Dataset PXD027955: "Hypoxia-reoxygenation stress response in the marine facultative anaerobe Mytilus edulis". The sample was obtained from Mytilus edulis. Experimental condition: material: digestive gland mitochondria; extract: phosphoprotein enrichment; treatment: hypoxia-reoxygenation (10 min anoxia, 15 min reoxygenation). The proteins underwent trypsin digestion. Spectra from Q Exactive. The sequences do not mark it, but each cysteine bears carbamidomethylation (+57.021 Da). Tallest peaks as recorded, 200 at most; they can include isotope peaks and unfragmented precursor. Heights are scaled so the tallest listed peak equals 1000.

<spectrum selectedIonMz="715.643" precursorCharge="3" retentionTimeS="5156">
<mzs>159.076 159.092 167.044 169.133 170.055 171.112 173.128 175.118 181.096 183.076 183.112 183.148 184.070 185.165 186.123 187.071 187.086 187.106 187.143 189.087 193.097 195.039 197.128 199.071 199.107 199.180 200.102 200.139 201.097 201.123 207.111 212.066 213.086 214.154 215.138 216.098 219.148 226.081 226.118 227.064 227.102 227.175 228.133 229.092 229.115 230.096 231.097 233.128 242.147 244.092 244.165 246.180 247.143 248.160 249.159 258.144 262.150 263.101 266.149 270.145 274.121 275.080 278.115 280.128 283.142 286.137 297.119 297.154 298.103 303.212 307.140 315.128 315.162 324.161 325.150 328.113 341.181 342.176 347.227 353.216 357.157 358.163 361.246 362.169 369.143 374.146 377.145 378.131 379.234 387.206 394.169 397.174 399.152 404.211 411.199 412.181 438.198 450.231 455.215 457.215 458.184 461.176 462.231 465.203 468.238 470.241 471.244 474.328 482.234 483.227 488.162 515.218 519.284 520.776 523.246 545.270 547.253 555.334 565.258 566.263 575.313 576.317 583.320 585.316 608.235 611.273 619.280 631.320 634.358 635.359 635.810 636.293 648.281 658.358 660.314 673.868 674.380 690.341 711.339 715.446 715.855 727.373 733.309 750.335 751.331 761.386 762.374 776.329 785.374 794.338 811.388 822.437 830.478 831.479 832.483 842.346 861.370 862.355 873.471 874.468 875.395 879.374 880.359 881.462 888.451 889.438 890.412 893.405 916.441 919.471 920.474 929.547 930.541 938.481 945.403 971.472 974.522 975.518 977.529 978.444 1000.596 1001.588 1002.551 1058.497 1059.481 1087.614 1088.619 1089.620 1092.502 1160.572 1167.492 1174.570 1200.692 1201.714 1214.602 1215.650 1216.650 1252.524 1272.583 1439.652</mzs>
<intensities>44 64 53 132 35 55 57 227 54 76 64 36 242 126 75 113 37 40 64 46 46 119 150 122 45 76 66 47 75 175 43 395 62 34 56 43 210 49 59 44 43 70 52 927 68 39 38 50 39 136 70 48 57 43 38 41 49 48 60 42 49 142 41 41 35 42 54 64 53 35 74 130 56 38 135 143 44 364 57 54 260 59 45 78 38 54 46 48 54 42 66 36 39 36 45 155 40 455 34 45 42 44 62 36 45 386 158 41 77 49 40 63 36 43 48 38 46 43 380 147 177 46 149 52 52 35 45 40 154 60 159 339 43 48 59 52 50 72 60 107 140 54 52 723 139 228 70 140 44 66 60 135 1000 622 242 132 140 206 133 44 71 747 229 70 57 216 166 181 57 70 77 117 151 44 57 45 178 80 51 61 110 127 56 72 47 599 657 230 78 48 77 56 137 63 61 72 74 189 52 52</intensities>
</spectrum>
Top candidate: VFDPTM(ox)SVCNVENADSSTR
Estimated probability: 99%
Calculated monoisotopic mass: 2143.9150 Da
Share of listed intensity explained: 22%
Organism: Mytilus edulis
Neutral mass: 2143.907 Da
Explained peaks:
y(1)	175.12
a(2)	219.15
b(2)	247.14
ENA-H2O internal	297.12
ENA internal	315.13
b(3)	362.17
VCN internal	374.15
y(4)	450.23
y(5)-H2O	547.25
y(5)	565.26
y(5) isotope	566.26
y(6)	636.29
y(7)-NH3	733.31
y(7)	750.34
b(7)-H2O	776.33
b(7)	794.34
y(8)-H2O	861.37
y(8)-NH3	862.36
b(8)-H2O	875.40
y(8)	879.37
b(8)	893.41
y(9)	978.44
y(10)	1092.50
b(10)	1167.49
y(11)	1252.52